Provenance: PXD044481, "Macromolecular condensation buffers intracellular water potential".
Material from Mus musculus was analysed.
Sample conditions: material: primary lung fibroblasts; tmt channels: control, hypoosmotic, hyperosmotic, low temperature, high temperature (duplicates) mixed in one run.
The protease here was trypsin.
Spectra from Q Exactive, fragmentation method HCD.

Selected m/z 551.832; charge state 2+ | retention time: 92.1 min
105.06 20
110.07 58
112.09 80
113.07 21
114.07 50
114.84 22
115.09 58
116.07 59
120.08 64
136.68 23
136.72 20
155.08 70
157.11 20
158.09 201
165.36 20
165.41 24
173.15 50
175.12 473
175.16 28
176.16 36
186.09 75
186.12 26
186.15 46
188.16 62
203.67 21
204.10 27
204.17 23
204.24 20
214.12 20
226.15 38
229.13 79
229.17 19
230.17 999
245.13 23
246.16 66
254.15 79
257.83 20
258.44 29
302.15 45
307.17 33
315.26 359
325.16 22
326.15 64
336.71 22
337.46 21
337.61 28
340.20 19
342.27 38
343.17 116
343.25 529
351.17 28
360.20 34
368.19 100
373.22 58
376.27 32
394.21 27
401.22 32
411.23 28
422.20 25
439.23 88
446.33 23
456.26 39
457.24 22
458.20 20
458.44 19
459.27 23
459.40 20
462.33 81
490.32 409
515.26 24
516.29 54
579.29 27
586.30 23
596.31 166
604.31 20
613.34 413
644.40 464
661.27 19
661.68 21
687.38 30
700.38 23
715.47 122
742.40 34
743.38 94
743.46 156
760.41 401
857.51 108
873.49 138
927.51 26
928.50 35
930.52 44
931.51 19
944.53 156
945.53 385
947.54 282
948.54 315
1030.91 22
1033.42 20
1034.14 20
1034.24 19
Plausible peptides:
* [TMT6plex]-IFPGVNAR	very strong, 99%
Calculated mass: 1101.6498 Da
Intensity explained: 67%
Bonds covered: 7 of 7
Protein match: Ubiquitin-like modifier-activating enzyme ATG7 (Atg7, Q9D906)
Location: 420-427
Measured neutral mass: 1101.649 Da
Fragment annotation:
175.12 y1
246.16 y2
360.20 y3
459.27 y4
516.29 y5
613.34 y6
307.17 y6(2+)
760.41 y7
343.25 b1
490.32 b2
644.40 b4
743.46 b5
857.51 b6
157.11 y1-H2O
158.09 y1-NH3
229.13 y2-NH3
343.17 y3-NH3
596.31 y6-NH3
743.38 y7-NH3
315.26 a1
462.33 a2
715.47 a5
155.08 PG internal
186.09 NA internal
186.12 VN-CO internal
214.12 VN internal
245.13 FP internal
254.15 PGV internal
302.15 FPG internal
368.19 PGVN internal
401.22 FPGV internal
439.23 PGVNA internal
112.09 Imm-R-NH3
120.08 Imm-F
230.17 cleaved tag